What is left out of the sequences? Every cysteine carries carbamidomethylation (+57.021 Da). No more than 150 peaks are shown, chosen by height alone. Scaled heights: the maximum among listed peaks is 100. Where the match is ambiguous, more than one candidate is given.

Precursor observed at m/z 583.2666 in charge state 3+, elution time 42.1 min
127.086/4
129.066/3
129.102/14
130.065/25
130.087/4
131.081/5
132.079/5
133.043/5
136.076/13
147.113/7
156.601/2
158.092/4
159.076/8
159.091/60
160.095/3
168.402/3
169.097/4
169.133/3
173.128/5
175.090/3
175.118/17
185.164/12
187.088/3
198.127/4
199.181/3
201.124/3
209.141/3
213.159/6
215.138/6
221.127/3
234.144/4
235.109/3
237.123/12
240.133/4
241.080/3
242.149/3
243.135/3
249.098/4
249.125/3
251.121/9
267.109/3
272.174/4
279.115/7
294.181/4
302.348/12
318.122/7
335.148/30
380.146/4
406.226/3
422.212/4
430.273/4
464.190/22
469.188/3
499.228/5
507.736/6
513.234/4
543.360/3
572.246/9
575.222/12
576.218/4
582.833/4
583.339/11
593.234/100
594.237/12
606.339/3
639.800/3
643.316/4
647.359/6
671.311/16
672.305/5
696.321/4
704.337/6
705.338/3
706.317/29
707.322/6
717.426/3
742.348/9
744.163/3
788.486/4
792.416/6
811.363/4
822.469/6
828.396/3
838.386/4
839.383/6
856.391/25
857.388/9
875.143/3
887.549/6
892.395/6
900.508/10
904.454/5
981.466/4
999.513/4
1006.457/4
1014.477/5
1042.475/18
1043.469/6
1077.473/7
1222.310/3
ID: ASFEHVANWLEECR (prob. 99%)
Mods: only the fixed ones | Formula: C76H110N22O24S | Theoretical neutral mass: 1746.7784 Da | Precursor error: -0.2 ppm | From protein: Rab2a/ P-loop containing nucleoside triphosphate hydrolase superfamily protein (QR46_4030, A0A132NPN4) | Location: 95-108 | Protein's organism: Giardia duodenalis | Residues whose order the peaks leave open: A1-S2, F3-H5
Annotated peaks: a2 (131.081), C(cam) immonium (133.043), y1-NH3 (158.092), b2 (159.076), W immonium (159.091), W immonium+i (160.095), y1 (175.118), int. LE-CO (215.138), int. SF (235.109), int. LE (243.135), int. EH-H2O (249.098), int. EH (267.109), y2-NH3 (318.122), y2 (335.148), int. HVAN (422.212), y3 (464.190), b5 (572.246), y4-H2O (575.222), y4 (593.234), y4+i (594.237), a6 (643.316), b6 (671.311), y5 (706.317), y5+i (707.322), b7 (742.348), a8 (828.396), b8-H2O (838.386), b8 (856.391), b8+i (857.388), y6 (892.395), a9 (1014.477), b9 (1042.475), b9+i (1043.469), y8 (1077.473)
Further peaks fit a co-eluting peptide: TYDELIAAIR, 2+, precursor 582.82. Ions: b3 (380.146), y4 (430.273), y5 (543.360), y8 (900.508)

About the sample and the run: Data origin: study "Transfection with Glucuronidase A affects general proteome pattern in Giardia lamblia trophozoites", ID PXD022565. Sample origin: Giardia duodenalis assemblage B. The study tests how stable transfection with a plasmid expressing a foreign gene (E. coli glucuronidase A, GusA, with a puromycin resistance marker) changes the whole proteome of Giardia lamblia WBC6 trophozoites. Untransfected and GusA-transfected trophozoites were compared by label-free shotgun proteomics with three biological replicates each and three repeat injections. Trophozoite pellets lysed in 8 M urea, reduced, alkylated, acetone precipitated, trypsin digested; 500 ng injected in triplicate on EASY-nLC 1000 C18 60 min gradient, Q Exactive HF, top-15 data-dependent acquisition. Recorded for this sample: strain: WBC6; material: trophozoites; genotype: wild type (untransfected); medium: modified TYI-S-33. Proteins were proteolysed with trypsin. Fragment spectra were generated by HCD and measured on Q Exactive HF.